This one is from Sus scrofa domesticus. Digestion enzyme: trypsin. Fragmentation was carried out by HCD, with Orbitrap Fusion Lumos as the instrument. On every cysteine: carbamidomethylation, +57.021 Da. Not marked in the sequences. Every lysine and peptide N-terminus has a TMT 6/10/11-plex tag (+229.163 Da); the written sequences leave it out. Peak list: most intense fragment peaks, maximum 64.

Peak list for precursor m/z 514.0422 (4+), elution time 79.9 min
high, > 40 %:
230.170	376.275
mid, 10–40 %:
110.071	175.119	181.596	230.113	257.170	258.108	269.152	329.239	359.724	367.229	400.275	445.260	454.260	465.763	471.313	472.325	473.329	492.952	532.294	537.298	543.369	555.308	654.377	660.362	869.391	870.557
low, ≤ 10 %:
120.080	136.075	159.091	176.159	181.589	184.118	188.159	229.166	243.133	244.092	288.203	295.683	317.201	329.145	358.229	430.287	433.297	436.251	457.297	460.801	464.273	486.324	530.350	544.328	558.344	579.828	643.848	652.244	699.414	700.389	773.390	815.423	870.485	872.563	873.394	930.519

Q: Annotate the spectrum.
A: 175.119 (y1+ +R); 359.724 (y4++ +KAD); 930.519 (y6+ +PD); 465.763 (y6++); 643.848 (y9++ +ENL); 700.389 (y10++ +L); 367.229 (b1+ +H); 184.118 (b1++); 454.260 (b2+ +S); 555.308 (b3+ +T); 654.377 (b4+ +V); 436.251 (b2-H2O+); 537.298 (b3-H2O+); 269.152 (b3-H2O++); 544.328 (int(DKA)); 110.071 (imm. H); 230.170 (intact tag)

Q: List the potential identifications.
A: HSTVLENLPDKADR [confident, 99%]

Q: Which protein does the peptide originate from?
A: Serotransferrin (TF, P09571), residues 211 to 224; number of other genes with the same peptide: 23.

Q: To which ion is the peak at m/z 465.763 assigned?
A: m/z 465.763 is due to y6++, that is, the last 6 residues (PDKADR), charge 2+.